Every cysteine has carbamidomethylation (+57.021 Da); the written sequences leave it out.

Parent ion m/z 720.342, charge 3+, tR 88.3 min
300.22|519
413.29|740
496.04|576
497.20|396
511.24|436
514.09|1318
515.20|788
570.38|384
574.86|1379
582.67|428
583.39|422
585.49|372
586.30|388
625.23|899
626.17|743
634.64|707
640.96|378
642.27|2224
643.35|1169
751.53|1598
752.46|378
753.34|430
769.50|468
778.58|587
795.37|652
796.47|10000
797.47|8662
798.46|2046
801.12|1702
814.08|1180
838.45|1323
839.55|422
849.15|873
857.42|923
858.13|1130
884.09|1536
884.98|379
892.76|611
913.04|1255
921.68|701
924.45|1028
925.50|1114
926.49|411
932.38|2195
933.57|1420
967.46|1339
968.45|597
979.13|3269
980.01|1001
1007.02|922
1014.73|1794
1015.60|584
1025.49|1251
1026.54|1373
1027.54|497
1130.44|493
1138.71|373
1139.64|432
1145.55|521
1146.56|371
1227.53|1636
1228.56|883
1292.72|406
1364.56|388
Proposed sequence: MADQLVHHPYESFAASVEK
Confidence in the match: 0.99
Other candidates: -
Chemical formula: C96H143N25O30S
Backbone bonds with an ion: 13 of 18
Protein match: Polyphosphate kinase (ppk, A0A1Z3NAR5)
Position in protein: 361-379
Observed mass: 2158.004 Da
Residues the ladder does not order: V6-H7, S12-F13, A15-E18
Assignments: 586.30 -> y6-H2O; 751.53 -> y13++ or y7; 769.50 -> b13-H2O++; 778.58 -> b13++; 795.37 -> b7; 801.12 -> y14++; 814.08 -> b14++; 838.45 -> y8; 839.55 -> y8 iso1; 857.42 -> y15++; 884.09 -> b16-H2O++; 921.68 -> y16++; 932.38 -> b8; 933.57 -> b8 iso1; 967.46 -> y9; 968.45 -> y9 iso1; 979.13 -> y17++; 1007.02 -> b18++; 1014.73 -> y18++; 1130.44 -> y10; 1227.53 -> y11; 1228.56 -> y11 iso1; 1364.56 -> y12

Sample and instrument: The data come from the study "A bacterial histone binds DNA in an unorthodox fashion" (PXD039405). Experimental condition: organism: Bdellovibrio bacteriovorus; material: cells; extract: sucrose gradient top fraction (soluble cytosolic proteins); method: LTQ Orbitrap Velos, CID, 120 min stepped gradient. For digestion, trypsin was used. Fragmentation = CID. Fragment tolerance: 0.5 m/z.